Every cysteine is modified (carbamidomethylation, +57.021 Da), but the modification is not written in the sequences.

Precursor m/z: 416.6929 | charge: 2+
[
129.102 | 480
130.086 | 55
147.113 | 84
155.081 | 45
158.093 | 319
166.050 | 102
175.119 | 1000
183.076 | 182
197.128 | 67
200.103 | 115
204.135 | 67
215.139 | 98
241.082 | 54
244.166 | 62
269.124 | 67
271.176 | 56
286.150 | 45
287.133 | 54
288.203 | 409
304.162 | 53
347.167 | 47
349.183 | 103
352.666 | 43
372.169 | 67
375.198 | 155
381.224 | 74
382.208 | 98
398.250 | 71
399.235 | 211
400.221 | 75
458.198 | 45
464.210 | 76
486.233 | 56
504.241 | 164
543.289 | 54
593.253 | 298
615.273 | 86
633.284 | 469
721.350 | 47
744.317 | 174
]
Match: AQEEAER (99%)
Calculated monoisotopic mass: 831.3723 Da; Precursor error: -1.2 ppm; Cleavages seen: 5 of 6; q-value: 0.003; Measured neutral mass: 831.371 Da; Order not fixed by the main ion series: A1-Q2
Peaks accounted for: {"158.093": "y1-NH3", "175.119": "y1", "183.076": "b2-NH3", "200.103": "b2", "286.150": "y2-H2O", "287.133": "y2-NH3", "304.162": "y2", "372.169": "y6-H2O(2+)", "375.198": "y3", "486.233": "y4-H2O", "504.241": "y4", "615.273": "y5-H2O", "633.284": "y5", "744.317": "y6-NH3"}

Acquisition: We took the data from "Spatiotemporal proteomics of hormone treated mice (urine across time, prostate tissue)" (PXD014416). The sample originates from Mus musculus. Recorded for this sample: material: prostate; treatment: untreated; time: 8 weeks. Digested with trypsin. Run on Q Exactive, fragmented with HCD.